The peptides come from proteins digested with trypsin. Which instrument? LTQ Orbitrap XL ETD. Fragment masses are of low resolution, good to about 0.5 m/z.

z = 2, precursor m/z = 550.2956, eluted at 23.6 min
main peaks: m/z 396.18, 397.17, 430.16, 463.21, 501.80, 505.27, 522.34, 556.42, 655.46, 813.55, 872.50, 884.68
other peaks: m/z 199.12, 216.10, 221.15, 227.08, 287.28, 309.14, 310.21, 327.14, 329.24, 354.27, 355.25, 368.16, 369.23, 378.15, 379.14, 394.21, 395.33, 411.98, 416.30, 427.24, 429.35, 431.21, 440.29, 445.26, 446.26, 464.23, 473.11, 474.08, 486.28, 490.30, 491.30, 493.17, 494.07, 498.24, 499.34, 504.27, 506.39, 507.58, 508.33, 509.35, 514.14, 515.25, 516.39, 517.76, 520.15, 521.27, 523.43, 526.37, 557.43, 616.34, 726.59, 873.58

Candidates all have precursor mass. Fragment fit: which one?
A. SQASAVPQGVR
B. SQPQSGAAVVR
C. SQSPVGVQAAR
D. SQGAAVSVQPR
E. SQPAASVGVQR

Chosen: A (SQASAVPQGVR). The number of matched b and y ions is 9 for A, 5 for B, 7 for C, 6 for D and 4 for E.

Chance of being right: 99%
Fragment ions:
y_5 556.42
y_6 655.46
y_7 726.59
y_8 813.55
y_9 884.68
b_2 216.10
b_3 287.28
b_5 445.26
b_2-17 199.12
b_5-18 427.24
b_6-18 526.37
y_5 isotope 557.43